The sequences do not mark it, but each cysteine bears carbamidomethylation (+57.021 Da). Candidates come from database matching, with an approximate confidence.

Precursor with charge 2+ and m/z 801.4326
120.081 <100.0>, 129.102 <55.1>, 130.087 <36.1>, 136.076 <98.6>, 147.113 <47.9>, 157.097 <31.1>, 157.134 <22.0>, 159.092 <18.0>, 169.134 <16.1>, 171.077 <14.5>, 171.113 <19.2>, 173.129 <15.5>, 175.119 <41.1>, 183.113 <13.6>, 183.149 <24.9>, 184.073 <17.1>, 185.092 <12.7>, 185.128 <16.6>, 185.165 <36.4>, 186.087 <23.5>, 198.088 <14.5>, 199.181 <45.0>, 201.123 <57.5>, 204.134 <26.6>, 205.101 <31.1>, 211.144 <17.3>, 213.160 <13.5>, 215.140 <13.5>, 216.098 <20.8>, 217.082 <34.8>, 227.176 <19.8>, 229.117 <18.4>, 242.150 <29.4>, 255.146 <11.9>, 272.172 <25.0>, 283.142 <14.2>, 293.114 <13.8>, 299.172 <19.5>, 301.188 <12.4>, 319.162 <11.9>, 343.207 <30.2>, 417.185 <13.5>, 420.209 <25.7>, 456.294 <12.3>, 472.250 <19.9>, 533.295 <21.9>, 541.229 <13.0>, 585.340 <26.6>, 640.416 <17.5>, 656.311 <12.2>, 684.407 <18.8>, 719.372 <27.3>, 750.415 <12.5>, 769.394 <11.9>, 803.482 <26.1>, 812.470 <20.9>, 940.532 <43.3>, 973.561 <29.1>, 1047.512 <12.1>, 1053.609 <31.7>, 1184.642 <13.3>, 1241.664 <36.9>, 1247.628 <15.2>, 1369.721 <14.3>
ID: LLQSINDVWLTDGK
How sure: 99%
Monoisotopic mass: 1600.8461 Da
Precursor mass error: +2.9 ppm
Intensity explained: 22%
Protein: Uncharacterized protein B0361.3 (B0361.3, Q7JPQ6)
Location: 565-578
Residues the ladder does not order: S4-I5, N6-V8
Annotation:
  129.102 y1-H2O
  130.087 y1-NH3
  147.113 y1
  159.092 Imm-W
  199.181 a2
  204.134 y2
  227.176 b2
  319.162 y3
  420.209 y4
  533.295 y5
  719.372 y6
  1047.512 y9
  1247.628 y11

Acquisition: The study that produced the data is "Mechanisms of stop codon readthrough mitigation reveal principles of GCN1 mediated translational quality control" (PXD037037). Organisms in this study: Caenorhabditis elegans and Homo sapiens. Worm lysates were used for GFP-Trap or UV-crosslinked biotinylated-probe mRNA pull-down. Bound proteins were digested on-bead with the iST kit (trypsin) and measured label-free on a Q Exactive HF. Digestion: trypsin. The measurements used Q Exactive HF as the mass spectrometer and HCD for fragmentation.